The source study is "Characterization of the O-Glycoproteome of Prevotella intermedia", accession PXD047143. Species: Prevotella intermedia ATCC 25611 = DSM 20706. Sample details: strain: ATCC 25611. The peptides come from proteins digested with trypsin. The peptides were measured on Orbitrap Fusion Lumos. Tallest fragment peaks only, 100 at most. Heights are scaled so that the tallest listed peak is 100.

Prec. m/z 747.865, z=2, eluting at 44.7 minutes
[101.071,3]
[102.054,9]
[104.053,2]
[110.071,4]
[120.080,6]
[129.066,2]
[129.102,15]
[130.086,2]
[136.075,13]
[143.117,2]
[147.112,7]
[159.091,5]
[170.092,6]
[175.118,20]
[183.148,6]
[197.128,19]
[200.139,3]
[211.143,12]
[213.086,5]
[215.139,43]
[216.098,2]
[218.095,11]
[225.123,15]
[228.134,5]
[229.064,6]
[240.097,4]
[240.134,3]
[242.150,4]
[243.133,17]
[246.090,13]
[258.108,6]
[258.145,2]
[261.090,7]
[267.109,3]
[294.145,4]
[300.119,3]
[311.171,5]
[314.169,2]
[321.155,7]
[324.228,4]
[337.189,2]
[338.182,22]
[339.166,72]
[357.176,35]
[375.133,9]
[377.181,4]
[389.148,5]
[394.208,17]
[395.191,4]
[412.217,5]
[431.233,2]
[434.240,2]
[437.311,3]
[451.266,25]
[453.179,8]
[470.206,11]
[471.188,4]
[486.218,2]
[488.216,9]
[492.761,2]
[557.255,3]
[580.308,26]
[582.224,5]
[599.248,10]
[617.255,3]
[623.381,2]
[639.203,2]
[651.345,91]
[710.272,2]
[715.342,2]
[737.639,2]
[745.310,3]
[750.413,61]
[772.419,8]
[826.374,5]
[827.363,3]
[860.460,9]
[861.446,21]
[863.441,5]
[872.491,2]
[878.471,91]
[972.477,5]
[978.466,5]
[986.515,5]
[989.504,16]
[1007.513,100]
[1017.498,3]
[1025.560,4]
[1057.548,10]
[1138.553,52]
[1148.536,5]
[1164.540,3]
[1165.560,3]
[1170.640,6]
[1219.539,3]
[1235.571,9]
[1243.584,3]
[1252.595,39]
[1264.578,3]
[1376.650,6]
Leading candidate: ELNMEQVAEIYR
Conf.: confident, 99%
Chemical formula: C64H103N17O22S
Fragment annotation: 101.071 is Imm-Q, 102.054 is a1, 104.053 is Imm-M, 136.075 is Imm-Y, 175.118 is y1, 200.139 is internal LN-28, 215.139 is a2, 218.095 is internal NM-28, 225.123 is b2-18, 228.134 is internal LN, 240.097 is internal EQ-18, 243.133 is b2, 246.090 is internal NM, 258.108 is internal EQ, 261.090 is internal ME, 314.169 is internal AEI, 321.155 is y2-17, 338.182 is y2, 339.166 is b3-18, 357.176 is b3, 375.133 is internal NME, 389.148 is internal MEQ, 434.240 is y3-17, 451.266 is y3, 470.206 is b4-18, 471.188 is b4-17, 488.216 is b4, 580.308 is y4, 599.248 is b5-18, 617.255 is b5, 651.345 is y5, 745.310 is b6, 750.413 is y6, 826.374 is b7-18, 827.363 is b7-17, 860.460 is y7-18, 861.446 is y7-17, 878.471 is y7, 989.504 is y8-18, 1007.513 is y8, 1138.553 is y9, 1235.571 is y10-17, 1252.595 is y10
Likely co-fragmented peptide: LPIIADVPVASEAAK, 2+, precursor 747.43. Ions: 147.112 is y1, 211.143 is b2, 324.228 is b3, 437.311 is b4, 772.419 is y8, 986.515 is y10, 1057.548 is y11, 1170.640 is y12